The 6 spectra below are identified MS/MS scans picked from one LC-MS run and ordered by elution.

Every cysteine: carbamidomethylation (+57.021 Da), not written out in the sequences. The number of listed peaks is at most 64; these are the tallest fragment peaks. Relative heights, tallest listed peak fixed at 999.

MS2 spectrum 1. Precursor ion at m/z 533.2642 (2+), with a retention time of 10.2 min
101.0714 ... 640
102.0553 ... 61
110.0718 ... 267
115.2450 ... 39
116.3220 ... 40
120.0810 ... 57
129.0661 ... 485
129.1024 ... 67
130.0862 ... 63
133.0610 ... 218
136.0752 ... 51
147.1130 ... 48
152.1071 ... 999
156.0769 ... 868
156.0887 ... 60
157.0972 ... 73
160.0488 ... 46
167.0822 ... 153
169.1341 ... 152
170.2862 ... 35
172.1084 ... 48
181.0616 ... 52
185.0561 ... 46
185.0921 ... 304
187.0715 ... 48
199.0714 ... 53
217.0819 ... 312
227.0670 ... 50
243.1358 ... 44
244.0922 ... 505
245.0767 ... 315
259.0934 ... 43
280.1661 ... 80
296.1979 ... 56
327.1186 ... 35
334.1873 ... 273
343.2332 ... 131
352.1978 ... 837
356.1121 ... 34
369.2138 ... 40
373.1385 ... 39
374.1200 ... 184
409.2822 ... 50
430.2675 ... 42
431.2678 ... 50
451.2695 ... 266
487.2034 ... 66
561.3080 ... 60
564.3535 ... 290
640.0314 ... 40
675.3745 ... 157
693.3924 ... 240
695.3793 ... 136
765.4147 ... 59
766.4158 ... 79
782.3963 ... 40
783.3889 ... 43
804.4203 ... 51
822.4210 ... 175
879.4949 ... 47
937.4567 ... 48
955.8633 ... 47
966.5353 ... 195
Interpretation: GADEELVK(cr)H
ID confidence: strong
Theoretical neutral mass: 1064.5138 Da | Intensity explained: 63% | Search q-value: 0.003 | Organism: Escherichia coli | Precursor neutral mass: 1064.514 Da
Annotation: 156.08 -> y1 | 352.20 -> y2 | 451.27 -> y3 | 564.35 -> y4 | 693.39 -> y5 | 822.42 -> y6 | 937.46 -> y7 | 129.07 -> b2 | 244.09 -> b3 | 373.14 -> b4 | 334.19 -> y2-H2O | 675.37 -> y5-H2O | 804.42 -> y6-H2O | 101.07 -> a2 | 187.07 -> int(AD) | 217.08 -> int(DE-CO) | 227.07 -> int(DE-H2O) | 243.14 -> int(EL) | 245.08 -> int(DE) | 259.09 -> int(EE) | 296.20 -> int(VK(cr)) | 356.11 -> int(DEE-H2O) | 374.12 -> int(DEE) | 409.28 -> int(LVK(cr)) | 487.20 -> int(DEEL) | 102.06 -> imm(E) | 110.07 -> imm(H)

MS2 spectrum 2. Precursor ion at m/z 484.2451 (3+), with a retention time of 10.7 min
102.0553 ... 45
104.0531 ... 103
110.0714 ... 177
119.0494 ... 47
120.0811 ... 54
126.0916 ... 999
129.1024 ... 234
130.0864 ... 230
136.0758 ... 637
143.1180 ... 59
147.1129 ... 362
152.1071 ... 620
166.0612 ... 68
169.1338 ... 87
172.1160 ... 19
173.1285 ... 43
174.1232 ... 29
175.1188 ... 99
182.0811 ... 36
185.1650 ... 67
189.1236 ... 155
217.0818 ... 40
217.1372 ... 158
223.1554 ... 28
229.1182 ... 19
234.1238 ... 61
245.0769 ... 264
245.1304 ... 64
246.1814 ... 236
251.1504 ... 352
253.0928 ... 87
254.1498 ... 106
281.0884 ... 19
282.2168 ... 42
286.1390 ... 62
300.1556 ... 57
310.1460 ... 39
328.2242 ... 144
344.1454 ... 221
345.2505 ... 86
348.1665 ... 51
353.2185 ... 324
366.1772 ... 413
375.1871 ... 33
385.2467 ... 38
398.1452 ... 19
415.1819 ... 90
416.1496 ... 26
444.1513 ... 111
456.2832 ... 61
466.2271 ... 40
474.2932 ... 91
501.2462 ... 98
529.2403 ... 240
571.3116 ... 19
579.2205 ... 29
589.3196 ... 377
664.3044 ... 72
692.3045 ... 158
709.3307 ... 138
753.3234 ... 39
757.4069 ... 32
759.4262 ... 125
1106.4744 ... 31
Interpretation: LHDYYK(ac)DEVVK
ID confidence: strong
Theoretical neutral mass: 1449.7140 Da | Intensity explained: 69% | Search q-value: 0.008 | Organism: Escherichia coli | Precursor neutral mass: 1449.713 Da
Annotation: 147.11 -> y1 | 246.18 -> y2 | 345.25 -> y3 | 173.13 -> y3(2+) | 474.29 -> y4 | 589.32 -> y5 | 759.43 -> y6 | 251.15 -> b2 | 366.18 -> b3 | 529.24 -> b4 | 692.30 -> b5 | 1106.47 -> b8 | 129.10 -> y1-H2O | 130.09 -> y1-NH3 | 328.22 -> y3-NH3 | 456.28 -> y4-H2O | 571.31 -> y5-H2O | 348.17 -> b3-H2O | 223.16 -> a2 | 501.25 -> a4 | 217.08 -> int(DE-CO) | 229.12 -> int(EV) | 245.08 -> int(DE) | 253.09 -> int(HD) | 286.14 -> int(K(ac)D) | 344.15 -> int(DEV) | 415.18 -> int(K(ac)DE) | 579.22 -> int(HDYY) | 102.06 -> imm(E) | 110.07 -> imm(H) | 126.09 -> imm(K(ac)-NH3) | 136.08 -> imm(Y) | 143.12 -> imm(K(ac))

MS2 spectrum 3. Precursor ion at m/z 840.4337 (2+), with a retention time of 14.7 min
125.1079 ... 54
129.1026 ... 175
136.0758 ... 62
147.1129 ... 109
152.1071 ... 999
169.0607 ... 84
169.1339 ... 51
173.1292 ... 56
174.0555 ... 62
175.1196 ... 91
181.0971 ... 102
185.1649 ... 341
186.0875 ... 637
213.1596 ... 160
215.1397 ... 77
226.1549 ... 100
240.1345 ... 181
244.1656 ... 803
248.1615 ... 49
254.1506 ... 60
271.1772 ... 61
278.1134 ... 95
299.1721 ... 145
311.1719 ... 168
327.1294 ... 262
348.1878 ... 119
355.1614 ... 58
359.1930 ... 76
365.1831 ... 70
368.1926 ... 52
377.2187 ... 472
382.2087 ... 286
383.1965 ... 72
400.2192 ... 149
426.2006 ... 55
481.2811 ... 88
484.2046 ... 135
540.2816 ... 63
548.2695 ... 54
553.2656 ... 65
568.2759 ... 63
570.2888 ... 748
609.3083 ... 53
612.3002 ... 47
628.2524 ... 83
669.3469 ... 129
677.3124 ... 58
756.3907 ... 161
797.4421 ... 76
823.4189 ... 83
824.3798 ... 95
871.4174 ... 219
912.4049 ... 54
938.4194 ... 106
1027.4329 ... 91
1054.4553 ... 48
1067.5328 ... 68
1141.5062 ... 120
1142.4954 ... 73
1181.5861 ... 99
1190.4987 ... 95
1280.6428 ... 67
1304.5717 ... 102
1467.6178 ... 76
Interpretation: ANITVNK(cr)N(deam)SVPNDPK
ID confidence: strong
Theoretical neutral mass: 1678.8526 Da | Intensity explained: 50% | Organism: Escherichia coli | Precursor neutral mass: 1678.853 Da
Annotation: 147.11 -> y1 | 244.17 -> y2 | 359.19 -> y3 | 570.29 -> y5 | 756.39 -> y7 | 871.42 -> y8 | 1067.53 -> y9 | 1181.59 -> y10 | 1280.64 -> y11 | 186.09 -> b2 | 299.17 -> b3 | 400.22 -> b4 | 129.10 -> y1-H2O | 226.15 -> y2-H2O | 553.27 -> y5-NH3 | 169.06 -> b2-NH3 | 382.21 -> b4-H2O | 383.20 -> b4-NH3 | 481.28 -> b5-H2O | 271.18 -> a3 | 215.14 -> int(IT) | 311.17 -> int(NK(cr)) | 327.13 -> int(PND) | 426.20 -> int(NK(cr)N(deam))

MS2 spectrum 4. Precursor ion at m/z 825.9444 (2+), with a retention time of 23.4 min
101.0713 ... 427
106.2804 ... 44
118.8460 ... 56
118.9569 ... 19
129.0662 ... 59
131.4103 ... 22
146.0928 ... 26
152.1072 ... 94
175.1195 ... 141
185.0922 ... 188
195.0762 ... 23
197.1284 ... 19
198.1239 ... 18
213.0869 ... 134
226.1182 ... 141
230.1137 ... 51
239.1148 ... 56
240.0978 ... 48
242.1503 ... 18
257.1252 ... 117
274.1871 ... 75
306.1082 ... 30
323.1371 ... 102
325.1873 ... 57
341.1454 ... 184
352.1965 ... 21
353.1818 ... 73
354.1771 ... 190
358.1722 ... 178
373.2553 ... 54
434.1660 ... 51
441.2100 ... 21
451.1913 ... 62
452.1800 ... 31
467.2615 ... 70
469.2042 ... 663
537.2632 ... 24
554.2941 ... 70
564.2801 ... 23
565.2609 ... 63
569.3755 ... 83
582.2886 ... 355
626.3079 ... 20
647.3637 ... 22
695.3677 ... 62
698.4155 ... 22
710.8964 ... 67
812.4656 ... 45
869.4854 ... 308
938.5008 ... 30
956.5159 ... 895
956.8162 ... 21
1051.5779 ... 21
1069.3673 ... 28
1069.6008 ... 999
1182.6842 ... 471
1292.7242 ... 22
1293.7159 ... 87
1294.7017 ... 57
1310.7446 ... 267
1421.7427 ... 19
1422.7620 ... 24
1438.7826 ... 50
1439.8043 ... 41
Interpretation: DPQQIISGNEK(cr)VVR
ID confidence: strong
Theoretical neutral mass: 1649.8737 Da | Intensity explained: 84% | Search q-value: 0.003 | Organism: Escherichia coli | Precursor neutral mass: 1649.874 Da
Annotation: 175.12 -> y1 | 274.19 -> y2 | 373.26 -> y3 | 569.38 -> y4 | 698.42 -> y5 | 812.47 -> y6 | 869.49 -> y7 | 956.52 -> y8 | 1069.60 -> y9 | 1182.68 -> y10 | 1310.74 -> y11 | 213.09 -> b2 | 341.15 -> b3 | 469.20 -> b4 | 582.29 -> b5 | 695.37 -> b6 | 938.50 -> y8-H2O | 1292.72 -> y11-H2O | 1293.72 -> y11-NH3 | 647.36 -> y11-NH3(2+) | 710.90 -> y12-H2O(2+) | 195.08 -> b2-H2O | 323.14 -> b3-H2O | 451.19 -> b4-H2O | 452.18 -> b4-NH3 | 564.28 -> b5-H2O | 565.26 -> b5-NH3 | 185.09 -> a2 | 441.21 -> a4 | 554.29 -> a5 | 198.12 -> int(PQ-CO) | 226.12 -> int(PQ) | 242.15 -> int(QI) | 257.13 -> int(QQ) | 354.18 -> int(PQQ) | 467.26 -> int(PQQI) | 101.07 -> imm(Q)

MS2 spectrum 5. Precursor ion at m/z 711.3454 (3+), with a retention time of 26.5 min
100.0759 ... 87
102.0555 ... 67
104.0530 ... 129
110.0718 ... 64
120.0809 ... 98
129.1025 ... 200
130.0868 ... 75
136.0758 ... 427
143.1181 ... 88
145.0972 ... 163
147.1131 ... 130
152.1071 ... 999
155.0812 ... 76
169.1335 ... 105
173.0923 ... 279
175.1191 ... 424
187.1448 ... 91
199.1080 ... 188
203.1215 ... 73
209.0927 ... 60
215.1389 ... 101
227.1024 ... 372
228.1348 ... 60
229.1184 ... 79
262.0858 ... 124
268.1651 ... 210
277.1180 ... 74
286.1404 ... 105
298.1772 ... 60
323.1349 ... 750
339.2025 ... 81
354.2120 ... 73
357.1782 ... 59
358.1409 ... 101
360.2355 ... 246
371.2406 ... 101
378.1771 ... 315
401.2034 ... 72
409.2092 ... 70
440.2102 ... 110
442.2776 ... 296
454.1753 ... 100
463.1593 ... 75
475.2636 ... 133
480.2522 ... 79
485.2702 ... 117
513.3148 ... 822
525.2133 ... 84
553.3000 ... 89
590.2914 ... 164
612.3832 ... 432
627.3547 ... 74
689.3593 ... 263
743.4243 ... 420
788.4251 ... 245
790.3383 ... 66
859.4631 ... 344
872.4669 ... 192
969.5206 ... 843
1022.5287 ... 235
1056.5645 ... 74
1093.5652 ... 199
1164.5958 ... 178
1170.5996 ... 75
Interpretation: ATIDGLENM(ox)NSPEMVAAK(cr)R at M+1
ID confidence: strong
Theoretical neutral mass: 2130.0085 Da | Intensity explained: 50% | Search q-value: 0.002 | Organism: Escherichia coli | Precursor neutral mass: 2131.014 Da (M+1 peak)
Annotation: 175.12 -> y1 | 371.24 -> y2 | 442.28 -> y3 | 513.31 -> y4 | 612.38 -> y5 | 743.42 -> y6 | 872.47 -> y7 | 969.52 -> y8 | 1170.60 -> y10 | 173.09 -> b2 | 401.20 -> b4 | 354.21 -> y2-NH3 | 155.08 -> b2-H2O | 268.17 -> b3-H2O | 440.21 -> b5-H2O | 553.30 -> b6-H2O | 145.10 -> a2 | 187.14 -> int(TI-CO) | 199.11 -> int(PE-CO) | 209.09 -> int(PE-H2O) | 215.14 -> int(TI) | 227.10 -> int(PE) | 229.12 -> int(ID) | 262.09 -> int(NM(ox)) | 286.14 -> int(IDG) | 339.20 -> int(AAK(cr)) | 357.18 -> int(LEN) | 358.14 -> int(PEM) | 463.16 -> int(NM(ox)NS) | 102.06 -> imm(E) | 104.05 -> imm(M)

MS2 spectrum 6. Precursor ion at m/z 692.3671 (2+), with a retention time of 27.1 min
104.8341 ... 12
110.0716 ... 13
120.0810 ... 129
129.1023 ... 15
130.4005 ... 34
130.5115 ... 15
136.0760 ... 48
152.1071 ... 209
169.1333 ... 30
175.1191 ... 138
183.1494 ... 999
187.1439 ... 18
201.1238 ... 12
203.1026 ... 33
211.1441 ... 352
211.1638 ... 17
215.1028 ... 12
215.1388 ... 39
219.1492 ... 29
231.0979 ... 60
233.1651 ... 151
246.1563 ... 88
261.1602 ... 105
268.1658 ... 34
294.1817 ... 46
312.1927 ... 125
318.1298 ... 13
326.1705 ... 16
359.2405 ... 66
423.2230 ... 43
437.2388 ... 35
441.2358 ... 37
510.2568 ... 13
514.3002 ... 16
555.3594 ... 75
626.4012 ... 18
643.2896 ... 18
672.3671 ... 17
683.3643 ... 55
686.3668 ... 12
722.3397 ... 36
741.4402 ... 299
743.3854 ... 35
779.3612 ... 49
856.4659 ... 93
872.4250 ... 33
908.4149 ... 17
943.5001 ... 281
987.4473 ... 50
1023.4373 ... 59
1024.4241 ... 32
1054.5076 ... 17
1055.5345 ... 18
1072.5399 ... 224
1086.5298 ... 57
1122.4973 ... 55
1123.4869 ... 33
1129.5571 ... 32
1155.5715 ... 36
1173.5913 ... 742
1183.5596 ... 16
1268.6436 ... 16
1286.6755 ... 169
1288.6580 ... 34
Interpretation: PLTESDWK(cr)IAR
ID confidence: strong
Theoretical neutral mass: 1382.7194 Da | Intensity explained: 72% | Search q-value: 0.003 | Organism: Escherichia coli | Precursor neutral mass: 1382.720 Da
Annotation: 175.12 -> y1 | 246.16 -> y2 | 359.24 -> y3 | 555.36 -> y4 | 741.44 -> y5 | 856.47 -> y6 | 943.50 -> y7 | 1072.54 -> y8 | 1173.59 -> y9 | 1286.68 -> y10 | 211.14 -> b2 | 312.19 -> b3 | 441.24 -> b4 | 643.29 -> b6 | 1155.57 -> y9-H2O | 294.18 -> b3-H2O | 423.22 -> b4-H2O | 510.26 -> b5-H2O | 183.15 -> a2 | 683.36 -> p-H2O(2+) | 187.14 -> int(LT-CO) | 203.10 -> int(TE-CO) | 215.14 -> int(LT) | 231.10 -> int(TE) | 318.13 -> int(TES)

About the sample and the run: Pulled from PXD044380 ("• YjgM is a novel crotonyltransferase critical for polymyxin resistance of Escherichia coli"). The sample originates from Escherichia coli. Sample conditions: material: whole-cell protein; genotype: wild type; extract: crotonyl-lysine peptide enrichment. Enzyme used for proteolysis: trypsin. Setup: Q Exactive, HCD.